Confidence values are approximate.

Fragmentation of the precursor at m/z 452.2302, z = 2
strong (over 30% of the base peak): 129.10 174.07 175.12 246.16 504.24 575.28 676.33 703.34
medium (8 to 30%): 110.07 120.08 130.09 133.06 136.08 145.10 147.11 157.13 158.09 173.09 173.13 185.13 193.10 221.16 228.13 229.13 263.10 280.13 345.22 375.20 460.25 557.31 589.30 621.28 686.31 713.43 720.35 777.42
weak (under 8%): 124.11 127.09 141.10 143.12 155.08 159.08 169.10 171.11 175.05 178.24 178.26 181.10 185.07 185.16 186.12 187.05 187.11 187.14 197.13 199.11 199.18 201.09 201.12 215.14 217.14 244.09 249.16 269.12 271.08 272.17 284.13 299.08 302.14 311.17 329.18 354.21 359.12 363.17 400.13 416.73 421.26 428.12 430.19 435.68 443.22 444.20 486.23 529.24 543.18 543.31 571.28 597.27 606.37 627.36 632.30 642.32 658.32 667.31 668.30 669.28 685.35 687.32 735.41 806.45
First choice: GGLTAEEAR, probability 99%
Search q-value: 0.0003; Observed mass: 902.446 Da; Order not fixed by the main ion series: G1-L3
Peak identities:
175.12  y1
246.16  y2
375.20  y3
504.24  y4
575.28  y5
676.33  y6
228.13  b3
329.18  b4
158.09  y1-NH3
229.13  y2-NH3
486.23  y4-H2O
311.17  b4-H2O
443.22  p-H2O++
284.13  int TAE-H2O
302.14  int TAE

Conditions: Organism(s): Moorella thermoacetica ATCC 39073. Sample details: strain: ATCC 39073. The protease here was trypsin. Mass spectrometer: Orbitrap Fusion Lumos. Fragmentation method: HCD.